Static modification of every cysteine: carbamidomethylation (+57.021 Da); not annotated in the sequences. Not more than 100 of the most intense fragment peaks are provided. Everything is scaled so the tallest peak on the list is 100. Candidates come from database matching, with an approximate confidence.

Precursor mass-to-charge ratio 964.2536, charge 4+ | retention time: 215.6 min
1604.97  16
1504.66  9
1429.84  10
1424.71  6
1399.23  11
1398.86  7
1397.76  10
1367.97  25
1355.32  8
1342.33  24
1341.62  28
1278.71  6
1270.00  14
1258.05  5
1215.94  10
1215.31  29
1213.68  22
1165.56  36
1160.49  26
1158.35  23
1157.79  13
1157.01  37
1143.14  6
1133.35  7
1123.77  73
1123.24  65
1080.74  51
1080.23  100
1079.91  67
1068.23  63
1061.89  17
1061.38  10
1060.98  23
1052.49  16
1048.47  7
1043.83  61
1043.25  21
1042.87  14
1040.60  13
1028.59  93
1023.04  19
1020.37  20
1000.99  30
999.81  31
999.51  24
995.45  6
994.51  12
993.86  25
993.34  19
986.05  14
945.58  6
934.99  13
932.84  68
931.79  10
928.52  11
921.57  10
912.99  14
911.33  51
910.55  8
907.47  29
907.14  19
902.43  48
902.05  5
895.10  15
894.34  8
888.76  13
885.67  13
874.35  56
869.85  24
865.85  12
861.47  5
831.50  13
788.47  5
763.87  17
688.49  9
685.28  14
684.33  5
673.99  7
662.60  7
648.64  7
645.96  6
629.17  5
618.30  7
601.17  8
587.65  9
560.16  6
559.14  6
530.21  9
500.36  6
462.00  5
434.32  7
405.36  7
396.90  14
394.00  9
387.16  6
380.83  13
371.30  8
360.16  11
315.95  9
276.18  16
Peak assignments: 993.86 (y17++) | 1043.25 (y18++ +V) | 1157.01 (y20++ +NI) | 1397.76 (y24++) | 1123.24 (y30+++) | 1165.56 (y31+++ +Q) | 360.16 (b3 +LVF) | 1429.84 (b13) | 934.99 (b17++) | 1080.23 (y29+++ or b20-H2O++) | 1341.62 (y23++ or y11-NH3)
Assignment: LVFQEGVSAEIQQINIVGNHAFTTDELISHFQLR 90%
Modifications: none | Monoisotopic mass: 3852.9799 Da | Matched intensity: 18% | Protein: Outer membrane protein assembly factor BamA (bamA, P0A942) | Location: 167-200 | Precursor neutral mass: 3852.985 Da

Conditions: The sample originates from Escherichia coli. Digestion enzyme: trypsin. MS/MS acquired on LTQ Orbitrap Elite. Fragment masses are of low resolution, good to about 0.5 m/z.